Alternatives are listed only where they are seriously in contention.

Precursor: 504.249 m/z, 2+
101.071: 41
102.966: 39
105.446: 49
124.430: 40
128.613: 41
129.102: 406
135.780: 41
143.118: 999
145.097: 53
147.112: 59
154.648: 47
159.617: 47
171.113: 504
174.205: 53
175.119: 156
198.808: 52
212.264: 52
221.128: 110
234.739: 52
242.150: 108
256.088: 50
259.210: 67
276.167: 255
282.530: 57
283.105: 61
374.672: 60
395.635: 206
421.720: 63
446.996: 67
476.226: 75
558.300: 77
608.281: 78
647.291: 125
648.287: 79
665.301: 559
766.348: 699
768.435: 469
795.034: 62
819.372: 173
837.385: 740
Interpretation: GLATGNW[+31.9898]TR
ID confidence: highly likely, 90%
Elemental formula: C42H66N14O15
Explained intensity: 65%
Cleavages seen: 6 of 8
Fragment annotation: 143.12 a2, 171.11 b2, 175.12 y1, 242.15 b3, 276.17 y2, 374.67 y6-H2O^2, 476.23 y3-H2O, 608.28 y4, 647.29 y5-H2O, 665.30 y5, 766.35 y6, 819.37 y7-H2O, 837.39 y7

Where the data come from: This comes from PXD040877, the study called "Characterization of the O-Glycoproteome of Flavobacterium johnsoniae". The sample derives from Flavobacterium johnsoniae UW101. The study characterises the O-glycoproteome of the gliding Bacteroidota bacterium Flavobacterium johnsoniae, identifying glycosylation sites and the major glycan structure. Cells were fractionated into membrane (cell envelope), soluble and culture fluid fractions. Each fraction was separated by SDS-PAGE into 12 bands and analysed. Sample details: strain: UW101; extract: SDS-PAGE gel bands, trypsin digest. The digesting enzyme was trypsin. Spectrometer: Orbitrap Fusion Lumos.